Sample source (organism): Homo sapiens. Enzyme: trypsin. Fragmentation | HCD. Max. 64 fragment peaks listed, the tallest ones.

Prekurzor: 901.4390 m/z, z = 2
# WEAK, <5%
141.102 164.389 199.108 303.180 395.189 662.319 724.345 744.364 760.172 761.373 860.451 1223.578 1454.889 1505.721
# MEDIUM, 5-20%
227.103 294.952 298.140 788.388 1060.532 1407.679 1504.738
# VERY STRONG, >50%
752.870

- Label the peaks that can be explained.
  303.18 is y2+; 662.32 is y5+; 761.37 is y6+; 860.45 is y7+; 1060.53 is y9+; 1223.58 is y10+; 1407.68 is y12+; 1504.74 is y13+; 752.87 is y13++; 788.39 is y14++; 227.10 is b2+; 298.14 is b3+; 395.19 is b4+; 744.36 is y6-NH3+; 199.11 is a2+

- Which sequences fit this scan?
  PEAPPSYAEVVTEEQR
Match confidence: 99%

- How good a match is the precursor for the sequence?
  The calculated m/z comes out at 901.4338, for an error of +5.8 ppm.